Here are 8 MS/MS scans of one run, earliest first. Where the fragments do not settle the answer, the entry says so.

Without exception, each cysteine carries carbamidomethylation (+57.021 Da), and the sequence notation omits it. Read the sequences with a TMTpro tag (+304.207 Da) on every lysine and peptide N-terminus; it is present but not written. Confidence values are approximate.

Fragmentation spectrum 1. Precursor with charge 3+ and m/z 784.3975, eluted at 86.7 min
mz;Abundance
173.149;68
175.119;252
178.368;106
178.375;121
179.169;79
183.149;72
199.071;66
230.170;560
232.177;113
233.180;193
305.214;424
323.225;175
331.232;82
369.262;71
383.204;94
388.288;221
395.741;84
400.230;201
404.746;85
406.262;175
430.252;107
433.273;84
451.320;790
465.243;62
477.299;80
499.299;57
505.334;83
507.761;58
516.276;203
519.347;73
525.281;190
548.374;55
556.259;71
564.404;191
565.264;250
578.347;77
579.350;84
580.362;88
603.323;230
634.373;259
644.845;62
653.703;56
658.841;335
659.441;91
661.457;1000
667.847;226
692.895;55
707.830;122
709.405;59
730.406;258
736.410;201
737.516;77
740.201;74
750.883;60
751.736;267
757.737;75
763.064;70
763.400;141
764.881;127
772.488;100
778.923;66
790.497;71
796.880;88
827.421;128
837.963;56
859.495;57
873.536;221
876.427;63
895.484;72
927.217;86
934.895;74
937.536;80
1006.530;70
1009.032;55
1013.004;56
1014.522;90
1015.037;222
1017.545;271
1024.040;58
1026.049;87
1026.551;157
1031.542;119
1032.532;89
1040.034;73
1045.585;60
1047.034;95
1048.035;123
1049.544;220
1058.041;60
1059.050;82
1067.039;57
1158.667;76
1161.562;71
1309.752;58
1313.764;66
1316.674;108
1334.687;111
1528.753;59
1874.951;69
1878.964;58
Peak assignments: intact tag 305.214, y(3)^2 331.232, b(4)^2 395.741, b(1) 406.262, b(5)-H3PO4^2 430.252, y(1) 451.320, b(7)-H3PO4^2 516.276, b(2) 519.347, b(7)-H2O^2 556.259, y(2) 564.404, b(7)^2 565.264, y(8)-NH3^2 603.323, b(3) 634.373, b(10)-H3PO4^2 658.841, y(3) 661.457, b(10)^2 707.830, parent-H3PO4^3 751.736, parent-CH4SO^3 763.064, parent-CH4SO^3 M+1 763.400, y(4)-H2O 772.488, y(4) 790.497, b(12)-H3PO4^2 796.880, b(5)-H3PO4 859.495, y(5)-CH4SO 873.536, y(5) 937.536, b(7)-H3PO4 1031.542, y(7)-CH4SO 1045.585, y(8)-CH4SO 1158.667, b(10)-H3PO4 1316.674
Candidates:
1) TLDRS[+79.9663]GDLGDM[+15.9949]EPLK [99%]
From protein: Catenin delta-1 (Ctnnd1, P30999)
Taxon: Mus musculus

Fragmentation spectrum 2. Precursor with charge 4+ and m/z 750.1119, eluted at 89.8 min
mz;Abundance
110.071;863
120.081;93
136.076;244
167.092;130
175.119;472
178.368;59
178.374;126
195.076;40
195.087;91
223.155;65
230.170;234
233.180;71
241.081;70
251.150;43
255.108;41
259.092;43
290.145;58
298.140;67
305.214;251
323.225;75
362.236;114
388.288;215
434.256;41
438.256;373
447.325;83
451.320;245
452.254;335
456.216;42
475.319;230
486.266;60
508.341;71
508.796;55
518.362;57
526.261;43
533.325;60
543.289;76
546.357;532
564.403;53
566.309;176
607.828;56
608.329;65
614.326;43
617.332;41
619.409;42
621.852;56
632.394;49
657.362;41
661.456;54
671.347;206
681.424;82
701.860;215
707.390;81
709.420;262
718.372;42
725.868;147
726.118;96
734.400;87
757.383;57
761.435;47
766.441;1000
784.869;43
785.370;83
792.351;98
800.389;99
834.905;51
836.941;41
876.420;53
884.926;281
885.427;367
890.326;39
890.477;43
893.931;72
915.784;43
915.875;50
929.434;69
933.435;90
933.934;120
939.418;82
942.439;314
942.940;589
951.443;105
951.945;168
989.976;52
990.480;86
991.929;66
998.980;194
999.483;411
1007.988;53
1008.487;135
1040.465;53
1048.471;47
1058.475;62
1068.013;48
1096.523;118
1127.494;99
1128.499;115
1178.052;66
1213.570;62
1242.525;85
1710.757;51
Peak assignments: H immonium 110.071, Y immonium 136.076, int. GH-CO 167.092, y(1) 175.119, int. GH 195.087, int. HI-CO 223.155, int. EE-H2O 241.081, int. HI 251.150, int. EE 259.092, y(2) 290.145, intact tag 305.214, b(1) 362.236, a(2) 447.325, b(6)^2 452.254, y(9)-H2O^2 456.216, b(2) 475.319, y(4) 486.266, b(7)^2 508.796, a(3) 518.362, y(5)-NH3 526.261, y(5) 543.289, b(3) 546.357, b(8)^2 566.309, b(9)-H2O^2 607.828, b(9)-H2O^2 M+1 608.329, y(6) 614.326, b(10)-H2O^2 657.362, y(7) 671.347, a(4) 681.424, b(4) 709.420, b(5) 766.441, y(15)-H3PO4^2 784.869, y(8) 800.389, y(17)-H3PO4^2 884.926, y(17)-H3PO4^2 M+1 885.427, y(9) 929.434, y(18)-H3PO4^2 942.439, y(18)-H3PO4^2 M+1 942.940, y(19)-H3PO4^2 998.980, y(19)-H3PO4^2 M+1 999.483, y(10)-H2O 1040.465, y(10) 1058.475, y(11)-H3PO4 1127.494, y(11)-H3PO4 M+1 1128.499, y(12)-H3PO4 1242.525
Candidates:
1) GLAYGHIDTVVARDS[+79.9663]EEEGAGPVDR [60%]
2) GLAYGHIDT[+79.9663]VVARDSEEEGAGPVDR [40%]
Same sequence; the site is what is uncertain.
From protein: E3 ubiquitin-protein ligase Praja-1 (Pja1, O55176)
Taxon: Mus musculus

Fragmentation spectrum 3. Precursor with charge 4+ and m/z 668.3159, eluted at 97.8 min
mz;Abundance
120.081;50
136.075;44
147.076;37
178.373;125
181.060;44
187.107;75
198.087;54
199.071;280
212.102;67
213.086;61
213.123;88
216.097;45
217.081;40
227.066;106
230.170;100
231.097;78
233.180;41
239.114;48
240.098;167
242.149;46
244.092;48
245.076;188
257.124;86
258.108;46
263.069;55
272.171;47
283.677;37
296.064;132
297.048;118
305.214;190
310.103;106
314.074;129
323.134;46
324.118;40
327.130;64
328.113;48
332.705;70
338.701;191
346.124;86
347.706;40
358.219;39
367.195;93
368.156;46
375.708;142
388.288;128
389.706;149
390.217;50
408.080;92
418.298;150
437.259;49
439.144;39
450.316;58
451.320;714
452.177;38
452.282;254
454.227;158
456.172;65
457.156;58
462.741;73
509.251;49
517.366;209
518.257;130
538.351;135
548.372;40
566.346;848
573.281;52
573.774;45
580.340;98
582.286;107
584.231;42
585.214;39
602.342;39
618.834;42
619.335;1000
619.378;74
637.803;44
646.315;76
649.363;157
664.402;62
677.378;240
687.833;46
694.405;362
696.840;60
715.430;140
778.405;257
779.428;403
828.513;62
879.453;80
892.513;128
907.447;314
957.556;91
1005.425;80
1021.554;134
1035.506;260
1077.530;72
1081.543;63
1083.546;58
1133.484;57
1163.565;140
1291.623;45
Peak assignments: F immonium 120.081, y(2)^2 283.677, intact tag 305.214, int. TED-H2O 328.113, y(3)-H2O^2 338.701, int. TED 346.124, y(3)^2 347.706, y(1) 451.320, b(1) 452.282, y(2) 566.346, b(2) 580.340, y(7)-NH3^2 582.286, b(3)-H3PO4 649.363, y(3)-NH3 677.378, y(3) 694.405, y(9)-NH3^2 696.840, b(4)-H3PO4 778.405, b(5)-H3PO4 907.447, b(5) 1005.425, b(6)-H3PO4 1035.506, b(6) 1133.484, b(7)-H3PO4 1163.565, b(8)-H3PO4 1291.623
Candidates:
1) FQS[+79.9663]EEQQQTEDELQDK [99%]
From protein: Beta-casein (CSN2, P02666)
Taxon: Bos taurus

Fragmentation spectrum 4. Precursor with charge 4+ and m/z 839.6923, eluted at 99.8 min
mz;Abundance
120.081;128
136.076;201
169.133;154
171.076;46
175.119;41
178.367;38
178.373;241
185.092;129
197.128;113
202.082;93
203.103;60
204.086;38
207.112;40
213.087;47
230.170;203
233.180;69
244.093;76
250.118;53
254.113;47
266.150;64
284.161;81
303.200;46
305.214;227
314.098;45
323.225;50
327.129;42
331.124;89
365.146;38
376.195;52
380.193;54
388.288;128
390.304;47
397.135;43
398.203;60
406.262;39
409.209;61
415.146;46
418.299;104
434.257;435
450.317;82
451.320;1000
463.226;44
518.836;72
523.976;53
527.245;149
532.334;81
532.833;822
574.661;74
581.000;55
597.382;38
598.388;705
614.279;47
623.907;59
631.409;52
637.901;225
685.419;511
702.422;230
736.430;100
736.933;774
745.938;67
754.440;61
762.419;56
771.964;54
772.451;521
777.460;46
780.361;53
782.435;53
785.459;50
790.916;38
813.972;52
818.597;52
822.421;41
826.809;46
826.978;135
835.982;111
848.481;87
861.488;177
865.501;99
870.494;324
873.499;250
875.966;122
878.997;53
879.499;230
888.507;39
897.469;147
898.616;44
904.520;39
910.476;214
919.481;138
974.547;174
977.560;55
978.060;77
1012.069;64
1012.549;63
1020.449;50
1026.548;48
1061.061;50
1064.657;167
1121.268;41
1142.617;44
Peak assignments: F immonium 120.081, int. PV-CO 169.133, int. SP 185.092, int. PV 197.128, int. SN 202.082, int. TT 203.103, int. NE 244.093, int. SPV-H2O 266.150, int. SPV 284.161, intact tag 305.214, int. SNE 331.124, int. PVSN 398.203, a(1) 406.262, b(1) 434.257, y(1) 451.320, int. PVSNE 527.245, b(4)^2 532.833, y(2) 598.388, int. PTK 631.409, b(6)^2 637.901, y(3) 685.419, b(7)^2 702.422, b(8)-H3PO4^2 736.933, y(4)-H2O 754.440, y(4) 772.451, b(9)-H3PO4^2 785.459, b(10)-H3PO4^2 835.982, y(5) 873.499, b(10)-H2O^2 875.966, b(11)-H3PO4^2 879.499, b(11)-H2O^2 919.481, y(6) 974.547, b(13)-H3PO4^2 977.560, b(13)-H3PO4^2 M+1 978.060, b(13)^2 1026.548, b(14)-H2O^2 1061.061, b(4) 1064.657, b(16)-H3PO4^2 1142.617
Candidates:
1) EPTKPLES[+79.9663]PTSPVSNETTSSFK [95%]
From protein: A-kinase anchor protein 12 (Akap12, Q9WTQ5)
Taxon: Mus musculus

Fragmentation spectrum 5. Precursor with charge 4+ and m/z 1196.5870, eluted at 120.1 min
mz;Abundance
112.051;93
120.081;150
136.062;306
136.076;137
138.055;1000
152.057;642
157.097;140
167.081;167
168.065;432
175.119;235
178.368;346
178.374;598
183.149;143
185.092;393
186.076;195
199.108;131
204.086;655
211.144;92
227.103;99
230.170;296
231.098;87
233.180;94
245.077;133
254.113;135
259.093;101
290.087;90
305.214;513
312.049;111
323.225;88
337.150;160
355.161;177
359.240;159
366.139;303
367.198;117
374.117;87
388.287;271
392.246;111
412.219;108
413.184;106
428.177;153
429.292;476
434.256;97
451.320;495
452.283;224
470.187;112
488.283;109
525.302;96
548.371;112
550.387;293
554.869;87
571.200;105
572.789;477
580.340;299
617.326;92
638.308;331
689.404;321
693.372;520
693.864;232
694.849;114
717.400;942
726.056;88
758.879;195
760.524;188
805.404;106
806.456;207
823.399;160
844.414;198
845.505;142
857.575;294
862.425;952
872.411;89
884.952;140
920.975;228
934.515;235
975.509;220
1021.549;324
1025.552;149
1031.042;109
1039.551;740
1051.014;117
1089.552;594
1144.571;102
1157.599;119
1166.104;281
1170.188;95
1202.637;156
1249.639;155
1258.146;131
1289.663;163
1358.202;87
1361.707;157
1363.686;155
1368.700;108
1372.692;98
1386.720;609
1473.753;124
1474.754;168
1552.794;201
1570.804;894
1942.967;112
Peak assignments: F immonium 120.081, int. PS-CO 157.097, int. PS-H2O 167.081, y(1) 175.119, int. PS 185.092, int. TP 199.108, int. TE 231.098, int. EE 259.093, intact tag 305.214, y(3) 359.240, int. PSLN 412.219, int. PSPM 413.184, int. PNTD 428.177, b(1) 452.283, y(4) 488.283, int. PSLNL 525.302, b(7)^2 572.789, b(2) 580.340, y(5) 617.326, b(8)^2 638.308, a(3) 689.404, b(12)^3 693.372, y(13)^2 693.864, b(9)^2 694.849, b(3) 717.400, b(10)^2 758.879, y(7) 805.404, b(11)^2 823.399, y(8)-H2O 844.414, y(8) 862.425, y(9) 975.509, b(12)-NH3^2 1031.042, b(12)^2 1039.551, y(10) 1089.552, b(7) 1144.571, b(15)-H3PO4^2 1166.104, y(11) 1202.637, b(17)-H3PO4^2 1258.146, y(12) 1289.663, y(13)-H2O 1368.700, y(13) 1386.720, y(14) 1473.753, y(14) M+1 1474.754, y(15)-H2O 1552.794, y(15) 1570.804, y(19) 1942.967
Candidates:
1) FQHPNTDMLQEKPSS[+79.9663]PSPMPSSTPSPSLNLGSTEEAIR [70%]
2) FQHPNTDMLQEKPS[+79.9663]SPSPMPSSTPSPSLNLGSTEEAIR [15%]
3) FQHPNTDMLQEKPSSPS[+79.9663]PMPSSTPSPSLNLGSTEEAIR [10%]
Same sequence; the site is what is uncertain.
From protein: Caveolae-associated protein 2 (Cavin2, Q63918)
Taxon: Mus musculus

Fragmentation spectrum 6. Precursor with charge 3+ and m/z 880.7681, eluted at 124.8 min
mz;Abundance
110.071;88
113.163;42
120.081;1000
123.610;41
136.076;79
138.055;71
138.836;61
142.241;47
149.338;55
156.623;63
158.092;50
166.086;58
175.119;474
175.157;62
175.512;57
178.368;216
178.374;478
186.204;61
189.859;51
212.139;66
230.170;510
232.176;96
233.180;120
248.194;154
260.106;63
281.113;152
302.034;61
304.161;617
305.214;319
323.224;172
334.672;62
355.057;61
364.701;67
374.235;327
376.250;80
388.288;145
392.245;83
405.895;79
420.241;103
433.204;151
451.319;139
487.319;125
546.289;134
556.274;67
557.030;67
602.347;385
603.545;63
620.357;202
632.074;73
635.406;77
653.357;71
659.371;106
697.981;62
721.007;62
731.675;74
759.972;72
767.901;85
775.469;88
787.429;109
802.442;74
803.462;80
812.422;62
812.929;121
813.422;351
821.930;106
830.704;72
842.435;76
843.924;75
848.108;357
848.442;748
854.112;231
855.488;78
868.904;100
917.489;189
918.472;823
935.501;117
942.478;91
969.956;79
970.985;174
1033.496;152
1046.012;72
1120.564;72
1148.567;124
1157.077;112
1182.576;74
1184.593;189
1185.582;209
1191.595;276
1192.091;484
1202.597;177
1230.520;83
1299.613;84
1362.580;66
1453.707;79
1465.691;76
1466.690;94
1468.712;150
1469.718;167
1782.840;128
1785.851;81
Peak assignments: y(1)-NH3 158.092, y(1) 175.119, y(2) 304.161, intact tag 305.214, y(3) 433.204, b(2)-H3PO4 487.319, y(4) 546.289, b(3)-H3PO4 602.347, y(5) 659.371, y(6) 787.429, b(9)-H3PO4^2 812.929, y(10)^2 813.422, parent-H3PO4^3 848.108, parent-H3PO4^3 M+1 848.442, b(6)-H3PO4 917.489, y(7) 918.472, b(11)-H3PO4^2 942.478, y(13)^2 970.985, y(8) 1033.496, b(15)-H3PO4^2 1184.593
Candidates:
1) S[+79.9663]LDSLDKCDMQILEER [65%]
2) SLDS[+79.9663]LDKCDMQILEER [35%]
Same sequence; the site is what is uncertain.
From protein: Protein furry homolog (Fry, E9Q8I9)
Taxon: Mus musculus

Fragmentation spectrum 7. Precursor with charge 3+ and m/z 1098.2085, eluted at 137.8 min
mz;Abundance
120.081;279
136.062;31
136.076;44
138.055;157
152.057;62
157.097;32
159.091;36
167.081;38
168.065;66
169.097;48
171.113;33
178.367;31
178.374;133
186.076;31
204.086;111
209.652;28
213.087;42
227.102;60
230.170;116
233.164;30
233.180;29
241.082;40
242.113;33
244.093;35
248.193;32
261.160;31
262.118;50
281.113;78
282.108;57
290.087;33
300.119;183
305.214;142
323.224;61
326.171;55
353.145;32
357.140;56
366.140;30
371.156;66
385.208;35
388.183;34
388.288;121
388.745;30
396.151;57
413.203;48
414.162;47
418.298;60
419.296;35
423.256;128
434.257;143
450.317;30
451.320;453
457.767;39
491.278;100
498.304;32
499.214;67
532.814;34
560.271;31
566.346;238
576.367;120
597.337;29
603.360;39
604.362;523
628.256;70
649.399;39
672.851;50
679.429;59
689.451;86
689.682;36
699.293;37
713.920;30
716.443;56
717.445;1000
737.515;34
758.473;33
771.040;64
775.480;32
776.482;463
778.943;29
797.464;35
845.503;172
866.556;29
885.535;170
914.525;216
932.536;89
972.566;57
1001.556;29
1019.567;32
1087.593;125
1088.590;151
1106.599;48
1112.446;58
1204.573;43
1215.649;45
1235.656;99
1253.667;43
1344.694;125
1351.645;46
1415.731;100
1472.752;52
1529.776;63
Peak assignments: F immonium 120.081, int. PA 169.097, int. GL 171.113, int. IF-CO 233.164, int. GPS 242.113, int. DQ 244.093, int. IF 261.160, int. PSD-H2O 282.108, int. PSD 300.119, intact tag 305.214, int. PLD 326.171, int. GPSD 357.140, int. PASD 371.156, y(4)^2 388.745, int. PSDI 413.203, y(5)-H3PO4^2 423.256, b(1) 434.257, y(1) 451.320, b(2) 491.278, int. PASDQ 499.214, int. PSDIF 560.271, y(2) 566.346, a(3) 576.367, b(3) 604.362, int. PASDQE 628.256, y(3) 679.429, a(4) 689.451, b(4) 717.445, y(4)-H2O 758.473, y(4) 776.482, y(5)-H3PO4 845.503, b(6) 885.535, y(6)-H3PO4 932.536, b(7) 972.566, y(7)-H3PO4 1019.567, b(8) 1087.593, b(8) M+1 1088.590, y(8)-H3PO4 1106.599, y(8) 1204.573, b(9) 1215.649, y(9)-H3PO4 1253.667, b(10) 1344.694, y(9) 1351.645, b(11) 1415.731, b(12) 1472.752, b(13) 1529.776
Candidates:
1) EGLLPASDQEAGGPSDIFSSSS[+79.9663]PLDK [98%]
From protein: WASH complex subunit 2 (Washc2, Q6PGL7)
Taxon: Mus musculus

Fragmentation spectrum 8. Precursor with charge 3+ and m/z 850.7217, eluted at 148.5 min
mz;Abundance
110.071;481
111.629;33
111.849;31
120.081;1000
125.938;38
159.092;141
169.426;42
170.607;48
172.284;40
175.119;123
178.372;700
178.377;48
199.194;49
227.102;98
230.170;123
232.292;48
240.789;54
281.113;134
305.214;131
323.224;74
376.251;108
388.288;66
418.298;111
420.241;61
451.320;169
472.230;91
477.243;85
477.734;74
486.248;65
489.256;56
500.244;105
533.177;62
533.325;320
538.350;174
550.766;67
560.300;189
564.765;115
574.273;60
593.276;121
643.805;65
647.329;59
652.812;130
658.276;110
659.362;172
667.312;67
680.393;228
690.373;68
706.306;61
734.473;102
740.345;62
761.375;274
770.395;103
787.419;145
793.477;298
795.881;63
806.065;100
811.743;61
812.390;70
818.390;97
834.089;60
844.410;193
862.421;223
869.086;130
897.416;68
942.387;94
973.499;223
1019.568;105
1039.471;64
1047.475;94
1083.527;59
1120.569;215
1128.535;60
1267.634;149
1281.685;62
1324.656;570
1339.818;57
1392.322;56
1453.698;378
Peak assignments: H immonium 110.071, F immonium 120.081, W immonium 159.092, y(1) 175.119, intact tag 305.214, b(1) 376.251, y(3)-NH3 472.230, y(3) 489.256, b(7)-H3PO4^2 500.244, b(3)-H3PO4 560.300, b(8)-H3PO4^2 564.765, b(9)-H3PO4^2 593.276, b(4)-H3PO4 647.329, b(3) 658.276, y(5) 659.362, b(11)-H3PO4^2 740.345, b(5)-H3PO4 761.375, y(6)-NH3 770.395, y(6) 787.419, y(12)^2 795.881, b(6)-H3PO4 862.421, b(13)-H3PO4^2 897.416, b(6)-H2O 942.387, y(7) 973.499, y(8) 1120.569, y(9) 1267.634, y(10) 1324.656, y(11) 1453.698
Candidates:
1) AS[+79.9663]DSNTHEGFFWQGLWQR [95%]
From protein: F-box only protein 6 (Fbxo6, Q9QZN4)
Taxon: Mus musculus

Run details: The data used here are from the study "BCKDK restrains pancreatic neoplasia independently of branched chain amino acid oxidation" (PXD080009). Species of origin: Mus musculus. The sample: material: pancreas tissue; extract: phosphopeptide enrichment (Fe-NTA). The peptides result from digestion with trypsin. Instrument: Orbitrap Fusion Lumos (fragmentation by HCD).